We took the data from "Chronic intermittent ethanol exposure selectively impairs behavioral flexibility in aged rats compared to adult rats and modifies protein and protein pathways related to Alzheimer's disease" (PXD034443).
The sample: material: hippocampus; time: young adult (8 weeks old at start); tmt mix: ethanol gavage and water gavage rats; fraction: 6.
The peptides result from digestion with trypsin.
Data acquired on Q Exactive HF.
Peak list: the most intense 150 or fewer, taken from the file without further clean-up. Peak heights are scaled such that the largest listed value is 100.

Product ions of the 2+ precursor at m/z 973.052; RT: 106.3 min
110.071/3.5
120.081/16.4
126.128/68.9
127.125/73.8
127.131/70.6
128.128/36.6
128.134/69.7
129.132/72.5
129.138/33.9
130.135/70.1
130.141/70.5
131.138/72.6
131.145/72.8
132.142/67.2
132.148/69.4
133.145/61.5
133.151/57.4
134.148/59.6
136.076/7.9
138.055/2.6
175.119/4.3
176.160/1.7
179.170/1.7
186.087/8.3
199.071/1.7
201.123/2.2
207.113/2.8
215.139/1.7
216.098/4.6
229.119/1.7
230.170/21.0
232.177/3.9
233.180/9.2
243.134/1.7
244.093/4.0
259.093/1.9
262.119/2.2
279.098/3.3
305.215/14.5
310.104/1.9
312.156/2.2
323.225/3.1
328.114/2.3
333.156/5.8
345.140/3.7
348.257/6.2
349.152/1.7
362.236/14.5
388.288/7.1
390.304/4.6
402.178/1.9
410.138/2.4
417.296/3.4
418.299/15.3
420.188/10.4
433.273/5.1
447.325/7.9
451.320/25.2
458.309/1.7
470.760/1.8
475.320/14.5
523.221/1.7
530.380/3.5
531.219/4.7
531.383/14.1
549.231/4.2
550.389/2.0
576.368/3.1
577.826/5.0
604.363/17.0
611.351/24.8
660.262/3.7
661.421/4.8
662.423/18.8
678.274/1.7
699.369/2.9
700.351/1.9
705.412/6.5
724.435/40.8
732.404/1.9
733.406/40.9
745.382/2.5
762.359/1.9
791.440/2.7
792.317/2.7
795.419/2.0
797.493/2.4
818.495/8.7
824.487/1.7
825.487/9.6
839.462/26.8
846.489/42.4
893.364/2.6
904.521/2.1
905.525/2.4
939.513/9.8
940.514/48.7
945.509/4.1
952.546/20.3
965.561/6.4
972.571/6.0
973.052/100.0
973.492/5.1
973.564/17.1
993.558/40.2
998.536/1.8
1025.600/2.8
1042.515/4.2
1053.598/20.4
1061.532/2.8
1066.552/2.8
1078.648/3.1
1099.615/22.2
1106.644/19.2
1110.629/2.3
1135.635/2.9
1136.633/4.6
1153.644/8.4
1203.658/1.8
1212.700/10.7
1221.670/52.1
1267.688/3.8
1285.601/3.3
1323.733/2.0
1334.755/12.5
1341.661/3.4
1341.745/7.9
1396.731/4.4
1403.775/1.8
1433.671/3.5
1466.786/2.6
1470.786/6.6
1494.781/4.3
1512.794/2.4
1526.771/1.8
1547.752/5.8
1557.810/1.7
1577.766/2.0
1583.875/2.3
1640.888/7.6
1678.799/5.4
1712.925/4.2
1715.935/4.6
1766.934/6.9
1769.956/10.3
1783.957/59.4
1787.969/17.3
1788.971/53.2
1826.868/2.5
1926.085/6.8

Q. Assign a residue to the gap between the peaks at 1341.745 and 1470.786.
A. For a gap of 129.041, the match is glutamate (E), with residue mass 129.043.

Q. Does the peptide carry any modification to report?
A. Yes, modified as follows: a TMTpro tag on the N-terminus, carbamidomethylation on C10 and a TMTpro tag on K11.

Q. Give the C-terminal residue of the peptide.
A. Lysine, symbol K.

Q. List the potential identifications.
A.
#1 (tmtpro)-GIEELFLDLC(cam)K(tmtpro) | 0.99

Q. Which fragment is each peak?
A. 120.081 [imm F] | 126.128 [tag reporter] | 127.125 [tag reporter] | 127.131 [tag reporter] | 128.128 [tag reporter] | 128.134 [tag reporter] | 129.132 [tag reporter] | 129.138 [tag reporter] | 130.135 [tag reporter] | 130.141 [tag reporter] | 131.138 [tag reporter] | 131.145 [tag reporter] | 132.142 [tag reporter] | 132.148 [tag reporter] | 133.145 [tag reporter] | 133.151 [tag reporter] | 134.148 [tag reporter] | 201.123 [int LD-CO] | 215.139 [int IE-CO] | 229.119 [int LD] | 243.134 [int IE] | 259.093 [int EE] | 305.215 [tag ion] | 362.236 [b1] | 447.325 [a2] | 451.320 [y1] | 475.320 [b2] | 576.368 [a3] | 604.363 [b3] | 611.351 [y2] | 705.412 [a4] | 724.435 [y3] | 733.406 [b4] | 818.495 [a5] | 839.462 [y4] | 846.489 [b5] | 952.546 [y5] | 965.561 [a6] | 973.052 [prec 2+] | 993.558 [b6] | 1078.648 [a7] | 1099.615 [y6] | 1106.644 [b7] | 1203.658 [b8-H2O] | 1212.700 [y7] | 1221.670 [b8] | 1323.733 [y8-H2O] | 1334.755 [b9] | 1341.745 [y8] | 1466.786 [a10] | 1470.786 [y9] | 1494.781 [b10] | 1583.875 [y10]